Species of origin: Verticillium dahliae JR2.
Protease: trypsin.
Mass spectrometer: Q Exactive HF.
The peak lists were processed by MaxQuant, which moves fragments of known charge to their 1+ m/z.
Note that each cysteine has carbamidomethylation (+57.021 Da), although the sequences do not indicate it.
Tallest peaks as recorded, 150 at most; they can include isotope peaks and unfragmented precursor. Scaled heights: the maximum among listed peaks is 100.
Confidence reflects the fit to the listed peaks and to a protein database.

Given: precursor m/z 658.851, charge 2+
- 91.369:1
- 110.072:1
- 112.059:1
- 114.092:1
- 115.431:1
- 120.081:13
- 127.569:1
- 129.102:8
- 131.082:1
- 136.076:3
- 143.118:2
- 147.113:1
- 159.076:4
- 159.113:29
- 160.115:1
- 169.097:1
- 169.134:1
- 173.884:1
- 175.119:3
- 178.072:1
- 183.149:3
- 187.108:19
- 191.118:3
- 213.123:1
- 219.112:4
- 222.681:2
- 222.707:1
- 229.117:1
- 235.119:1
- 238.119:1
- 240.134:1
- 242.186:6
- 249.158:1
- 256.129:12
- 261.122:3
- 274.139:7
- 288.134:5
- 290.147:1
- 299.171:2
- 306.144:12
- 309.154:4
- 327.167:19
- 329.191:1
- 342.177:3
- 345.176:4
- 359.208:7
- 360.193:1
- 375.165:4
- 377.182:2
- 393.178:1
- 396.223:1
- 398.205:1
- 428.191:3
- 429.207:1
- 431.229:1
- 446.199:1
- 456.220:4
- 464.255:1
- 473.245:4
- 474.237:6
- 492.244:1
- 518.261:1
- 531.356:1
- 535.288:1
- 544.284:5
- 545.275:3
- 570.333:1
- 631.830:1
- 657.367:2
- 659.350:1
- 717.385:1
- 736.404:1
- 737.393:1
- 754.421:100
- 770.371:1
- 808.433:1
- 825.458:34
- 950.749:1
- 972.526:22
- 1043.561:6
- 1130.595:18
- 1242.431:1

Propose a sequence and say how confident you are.
1. SVSAFAPIANPSR	0.99

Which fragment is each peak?
754.421 is y(7), 825.458 is y(8), 159.113 is a(2), 972.526 is y(9), 187.108 is b(2), 327.167 is b(4)-H2O, 1130.595 is y(11), 120.081 is Imm-F, 306.144 is int SAF, 256.129 is b(3)-H2O, 359.208 is y(3), 274.139 is b(3), 474.237 is b(5)-H2O, 1043.561 is y(10), 544.284 is y(5), 288.134 is int SAF-H2O, 345.176 is b(4), 456.220 is y(4)-NH3, 219.112 is int AF, 159.076 is int SA, 473.245 is y(4), 175.119 is y(1), 191.118 is int AF-CO, 545.275 is b(6)-H2O, 342.177 is y(3)-NH3, 299.171 is int IAN, 377.182 is int SAFA, 737.393 is y(7)-NH3, 329.191 is y(6)++, 131.082 is int SA-CO, 396.223 is int PIAN, 736.404 is y(7)-H2O, 492.244 is b(5), 169.097 is b(2)-H2O, 290.147 is int AFA, 160.115 is a(2) isotope, 808.433 is y(8)-NH3